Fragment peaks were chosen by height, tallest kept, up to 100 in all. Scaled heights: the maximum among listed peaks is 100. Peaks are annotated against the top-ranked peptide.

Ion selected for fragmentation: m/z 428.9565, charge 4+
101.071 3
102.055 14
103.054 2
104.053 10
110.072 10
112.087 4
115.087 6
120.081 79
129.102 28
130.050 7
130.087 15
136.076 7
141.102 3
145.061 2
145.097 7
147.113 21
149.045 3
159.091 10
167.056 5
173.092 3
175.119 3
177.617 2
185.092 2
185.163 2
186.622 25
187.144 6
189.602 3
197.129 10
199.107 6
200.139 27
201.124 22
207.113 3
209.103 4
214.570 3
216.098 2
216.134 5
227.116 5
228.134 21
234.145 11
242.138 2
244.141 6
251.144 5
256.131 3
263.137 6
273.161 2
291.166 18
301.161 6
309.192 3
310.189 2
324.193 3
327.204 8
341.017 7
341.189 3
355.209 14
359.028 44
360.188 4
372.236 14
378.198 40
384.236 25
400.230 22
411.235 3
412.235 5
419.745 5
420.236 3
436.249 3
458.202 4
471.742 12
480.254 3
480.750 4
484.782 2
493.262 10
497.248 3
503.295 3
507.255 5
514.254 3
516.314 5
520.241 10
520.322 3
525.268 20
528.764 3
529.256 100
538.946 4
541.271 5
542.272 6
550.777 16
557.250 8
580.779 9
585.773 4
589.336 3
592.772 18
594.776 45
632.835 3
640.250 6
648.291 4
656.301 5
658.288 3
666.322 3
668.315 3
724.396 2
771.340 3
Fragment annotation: 147.113 [y1+], 234.145 [y2+], 291.166 [y3+], 378.198 [y4+], 189.602 [y4++], 525.268 [y5+], 263.137 [y5++], 656.301 [y6+], 771.340 [y7+], 557.250 [y10++], 592.772 [y11++], 244.141 [b2+], 301.161 [b3+], 400.230 [b4+], 471.742 [b9++], 529.256 [b10++], 594.776 [b11++], 668.315 [b12++], 129.102 [y1-H2O+], 130.087 [y1-NH3+], 216.134 [y2-H2O+], 360.188 [y4-H2O+], 507.255 [y5-H2O+], 648.291 [y12-H2O++], 227.116 [b2-NH3+], 585.773 [b11-H2O++], 372.236 [a4+], 145.061 [SG internal], 458.202 [ARDN(deam) internal], 102.055 [Imm-E], 104.053 [Imm-M], 112.087 [Imm-R-NH3], 120.081 [Imm-F]
Rank 1: SRGVEAARDN(deam)MFSGSK
P(correct): 99%
Could also be: none
Modifications: deamidation on N10; Mass error: +1.2 ppm; Intensity explained: 55%; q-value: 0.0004; Precursor neutral mass: 1711.797 Da; Order not shown by the fragments: S1-R2, A7-D9

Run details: The sample originates from Mus musculus. Peptides were produced with trypsin as the protease. Instrument: Q Exactive HF, HCD.